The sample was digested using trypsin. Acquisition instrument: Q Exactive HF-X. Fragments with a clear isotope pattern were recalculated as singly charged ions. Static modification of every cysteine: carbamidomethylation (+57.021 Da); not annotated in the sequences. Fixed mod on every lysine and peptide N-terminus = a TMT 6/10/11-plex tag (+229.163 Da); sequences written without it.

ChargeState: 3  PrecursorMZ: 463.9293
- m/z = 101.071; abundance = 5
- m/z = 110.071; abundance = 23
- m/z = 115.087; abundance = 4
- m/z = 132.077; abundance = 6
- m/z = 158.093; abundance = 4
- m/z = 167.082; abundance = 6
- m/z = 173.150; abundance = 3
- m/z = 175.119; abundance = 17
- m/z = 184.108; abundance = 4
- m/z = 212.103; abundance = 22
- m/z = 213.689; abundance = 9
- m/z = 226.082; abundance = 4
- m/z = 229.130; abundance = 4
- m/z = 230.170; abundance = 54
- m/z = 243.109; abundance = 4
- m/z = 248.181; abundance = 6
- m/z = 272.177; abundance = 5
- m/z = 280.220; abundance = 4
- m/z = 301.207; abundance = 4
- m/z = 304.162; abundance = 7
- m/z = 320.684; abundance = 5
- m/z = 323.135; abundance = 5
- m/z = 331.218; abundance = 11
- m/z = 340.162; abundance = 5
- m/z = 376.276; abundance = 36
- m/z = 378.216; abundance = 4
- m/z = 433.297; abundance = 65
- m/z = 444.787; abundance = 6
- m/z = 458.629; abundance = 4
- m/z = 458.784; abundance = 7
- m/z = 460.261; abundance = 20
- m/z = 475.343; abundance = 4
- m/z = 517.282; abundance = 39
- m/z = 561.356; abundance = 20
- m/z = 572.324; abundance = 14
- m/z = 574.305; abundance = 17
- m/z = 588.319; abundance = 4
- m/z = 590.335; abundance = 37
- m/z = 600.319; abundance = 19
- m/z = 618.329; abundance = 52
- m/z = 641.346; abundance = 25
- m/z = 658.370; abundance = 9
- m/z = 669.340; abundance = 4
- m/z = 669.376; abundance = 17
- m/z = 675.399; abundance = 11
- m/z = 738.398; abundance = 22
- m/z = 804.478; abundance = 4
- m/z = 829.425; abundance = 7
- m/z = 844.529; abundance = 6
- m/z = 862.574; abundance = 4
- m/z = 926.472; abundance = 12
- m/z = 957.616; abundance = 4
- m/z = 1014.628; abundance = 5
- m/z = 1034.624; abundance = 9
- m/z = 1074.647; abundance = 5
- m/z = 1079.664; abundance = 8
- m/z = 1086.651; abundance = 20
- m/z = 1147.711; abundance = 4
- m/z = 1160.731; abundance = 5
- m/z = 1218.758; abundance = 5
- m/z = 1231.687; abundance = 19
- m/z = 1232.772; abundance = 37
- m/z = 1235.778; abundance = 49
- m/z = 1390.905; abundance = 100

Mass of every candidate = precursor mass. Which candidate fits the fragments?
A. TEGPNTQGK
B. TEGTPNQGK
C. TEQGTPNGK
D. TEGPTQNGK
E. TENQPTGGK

Option: B; peptide: TEGTPNQGK. Count the b and y ions that match: 7 for A, 9 for B, 5 for C, 6 for D and 5 for E.

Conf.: 0.99
Fragment ions: 101.071 Imm-Q, 230.170 tag ion, 331.218 b1, 340.162 PNQ internal, 376.276 y1, 378.216 y5-NH3++, 433.297 y2, 460.261 b2, 517.282 b3, 561.356 y3, 590.335 a4, 600.319 b4-H2O, 618.329 b4, 658.370 y4-NH3, 675.399 y4, 829.425 b6